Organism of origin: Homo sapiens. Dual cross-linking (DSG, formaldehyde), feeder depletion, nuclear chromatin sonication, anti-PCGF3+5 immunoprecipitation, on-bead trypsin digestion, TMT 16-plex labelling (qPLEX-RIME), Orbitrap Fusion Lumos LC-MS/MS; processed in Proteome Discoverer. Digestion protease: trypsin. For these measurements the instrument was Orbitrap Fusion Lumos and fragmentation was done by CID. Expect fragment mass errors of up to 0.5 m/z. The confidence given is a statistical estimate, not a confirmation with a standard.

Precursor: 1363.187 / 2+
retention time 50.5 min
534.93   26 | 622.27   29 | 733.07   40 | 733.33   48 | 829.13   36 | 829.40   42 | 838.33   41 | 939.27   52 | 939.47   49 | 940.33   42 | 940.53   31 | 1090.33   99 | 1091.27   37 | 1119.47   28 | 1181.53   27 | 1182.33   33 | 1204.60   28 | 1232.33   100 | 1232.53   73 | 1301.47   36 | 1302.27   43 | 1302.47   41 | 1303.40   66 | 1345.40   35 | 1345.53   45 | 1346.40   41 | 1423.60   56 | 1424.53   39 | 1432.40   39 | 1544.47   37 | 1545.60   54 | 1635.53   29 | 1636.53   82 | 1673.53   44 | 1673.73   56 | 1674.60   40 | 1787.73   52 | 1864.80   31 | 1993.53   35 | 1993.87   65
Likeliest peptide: (+304.21)-AIEDEGGNPDEIEITSEGNK(+304.21), high
PTMs: a TMTpro tag on the N-terminus and a TMTpro tag on K20
Calculated mass: 2724.3587 Da
Explained intensity: 36%
Annotated peaks: 622.27 = y3 | 733.33 = b4 | 838.33 = y5 | 939.27 = y6 | 1090.33 = b8 | 1091.27 = b8 iso1 | 1119.47 = y18(2+) | 1181.53 = y8 | 1302.47 = b10 | 1423.60 = y10 | 1424.53 = y10 iso1 | 1544.47 = b12 | 1635.53 = y12 | 1673.73 = b13 | 1674.60 = b13 iso1